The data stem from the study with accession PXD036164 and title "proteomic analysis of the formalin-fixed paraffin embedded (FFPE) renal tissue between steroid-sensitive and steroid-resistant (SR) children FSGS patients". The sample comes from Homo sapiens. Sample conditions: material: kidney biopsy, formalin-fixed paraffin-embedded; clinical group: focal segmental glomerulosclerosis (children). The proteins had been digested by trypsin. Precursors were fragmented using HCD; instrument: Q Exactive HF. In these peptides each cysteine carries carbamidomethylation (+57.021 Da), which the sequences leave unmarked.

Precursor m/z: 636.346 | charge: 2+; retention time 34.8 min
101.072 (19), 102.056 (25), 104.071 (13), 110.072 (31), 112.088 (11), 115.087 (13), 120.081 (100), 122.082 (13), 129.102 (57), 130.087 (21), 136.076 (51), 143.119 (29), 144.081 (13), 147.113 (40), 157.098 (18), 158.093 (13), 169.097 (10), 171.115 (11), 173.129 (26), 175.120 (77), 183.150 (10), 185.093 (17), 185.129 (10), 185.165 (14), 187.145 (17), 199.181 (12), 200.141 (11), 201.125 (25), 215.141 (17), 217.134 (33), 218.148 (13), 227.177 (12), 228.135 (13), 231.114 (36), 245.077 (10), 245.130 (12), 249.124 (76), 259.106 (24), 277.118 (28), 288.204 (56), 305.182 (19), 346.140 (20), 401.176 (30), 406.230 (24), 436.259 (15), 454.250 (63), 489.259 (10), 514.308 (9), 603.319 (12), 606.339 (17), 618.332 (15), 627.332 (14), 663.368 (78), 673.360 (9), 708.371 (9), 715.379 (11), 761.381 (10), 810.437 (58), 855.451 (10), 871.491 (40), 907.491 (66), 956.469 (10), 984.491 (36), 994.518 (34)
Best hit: (fo)-SERPPIFEIR
Posterior probability: 75%
Could also be: S(fo)ERPPIFEIR, 10%
The site of the modification is ambiguous.
Taxon: Homo sapiens
Neutral mass: 1270.677 Da
Annotation (best match): 102.056 (E immonium) | 112.088 (R-NH3 immonium) | 120.081 (F immonium) | 158.093 (y1-NH3) | 175.120 (y1) | 245.077 (b2) | 288.204 (y2) | 401.176 (b3) | 436.259 (y7++) | 514.308 (y8++) | 627.332 (precursor-H2O++) | 708.371 (b6) | 855.451 (b7) | 871.491 (y7) | 984.491 (b8)